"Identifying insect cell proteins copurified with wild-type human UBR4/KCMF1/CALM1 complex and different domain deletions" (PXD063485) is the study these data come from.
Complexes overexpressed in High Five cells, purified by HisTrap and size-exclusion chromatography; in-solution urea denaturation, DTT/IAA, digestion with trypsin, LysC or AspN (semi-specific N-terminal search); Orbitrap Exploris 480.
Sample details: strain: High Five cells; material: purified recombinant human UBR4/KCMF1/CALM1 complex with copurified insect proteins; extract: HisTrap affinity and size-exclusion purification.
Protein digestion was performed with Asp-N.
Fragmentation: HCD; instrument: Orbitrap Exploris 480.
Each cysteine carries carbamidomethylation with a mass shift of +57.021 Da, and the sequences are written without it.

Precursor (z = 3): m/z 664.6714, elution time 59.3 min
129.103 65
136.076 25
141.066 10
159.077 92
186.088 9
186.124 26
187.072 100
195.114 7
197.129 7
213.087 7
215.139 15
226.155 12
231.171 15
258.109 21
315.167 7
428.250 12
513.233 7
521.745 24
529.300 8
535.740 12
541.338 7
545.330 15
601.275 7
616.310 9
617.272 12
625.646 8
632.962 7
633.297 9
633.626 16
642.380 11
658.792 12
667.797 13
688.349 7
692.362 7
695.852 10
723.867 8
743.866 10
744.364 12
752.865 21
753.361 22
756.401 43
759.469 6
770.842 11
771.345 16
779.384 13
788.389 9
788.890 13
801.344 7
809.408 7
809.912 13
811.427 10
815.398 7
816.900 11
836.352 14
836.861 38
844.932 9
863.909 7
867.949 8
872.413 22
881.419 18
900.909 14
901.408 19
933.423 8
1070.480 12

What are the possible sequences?
- DAANNYARGHYTIGKEIV, probability 99%

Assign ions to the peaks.
136.076 is Imm-Y, 159.077 is a2, 186.088 is int(AN), 186.124 is int(GK), 187.072 is b2, 197.129 is int(TI-H2O), 215.139 is int(TI), 231.171 is y2, 258.109 is b3, 315.167 is int(GKE), 428.250 is int(IGKE), 535.740 is b10++, 545.330 is y5, 617.272 is b11++, 658.792 is b12-H2O++, 667.797 is b12++, 759.469 is y7, 816.900 is b15++, 867.949 is y15++, 872.413 is b16-H2O++, 881.419 is b16++, 933.423 is b9, 1070.480 is b10

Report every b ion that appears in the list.
b2, b3, b9, b10, b11, b12, b15 and b16.

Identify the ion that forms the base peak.
Assignment for m/z 187.072: b2, i.e. the first 2 residues (DA), charge 1+.

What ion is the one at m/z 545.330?
Ion: y5. m/z: 545.330. Corresponds to the last 5 residues (GKEIV), charge 1+.

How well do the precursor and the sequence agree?
Calculation gives m/z 664.6693, hence an error of +3.2 ppm.